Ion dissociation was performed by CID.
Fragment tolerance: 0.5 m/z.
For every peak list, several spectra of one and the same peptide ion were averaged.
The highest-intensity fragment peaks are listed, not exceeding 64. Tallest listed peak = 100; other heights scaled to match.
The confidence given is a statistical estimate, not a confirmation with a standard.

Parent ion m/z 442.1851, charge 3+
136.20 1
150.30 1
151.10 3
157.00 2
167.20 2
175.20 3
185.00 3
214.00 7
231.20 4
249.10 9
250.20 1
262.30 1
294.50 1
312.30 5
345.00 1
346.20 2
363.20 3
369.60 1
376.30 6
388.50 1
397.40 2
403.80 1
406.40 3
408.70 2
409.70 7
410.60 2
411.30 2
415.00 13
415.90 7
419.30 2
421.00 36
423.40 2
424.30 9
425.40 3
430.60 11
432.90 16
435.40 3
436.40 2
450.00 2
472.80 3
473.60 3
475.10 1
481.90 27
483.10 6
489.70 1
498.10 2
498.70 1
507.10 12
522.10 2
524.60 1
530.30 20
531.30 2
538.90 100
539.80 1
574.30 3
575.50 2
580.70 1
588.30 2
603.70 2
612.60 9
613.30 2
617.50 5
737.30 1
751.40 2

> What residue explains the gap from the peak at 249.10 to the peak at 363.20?
Observed difference: 114.10. Matching residue: asparagine (N). Residue mass: 114.04.

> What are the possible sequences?
  TM[Oxidation]NPNYM[Oxidation]EHR, probability 0.99

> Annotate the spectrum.
y1: 175.20
y2: 312.30
y4: 588.30
y5^2: 376.30
y7^2: 481.90
y8^2: 538.90
y9^2: 612.60
b2: 249.10
b3: 363.20
b5: 574.30
b8^2: 507.10
b3-NH3: 346.20
y3-NH3 or y6-H2O^2: 424.30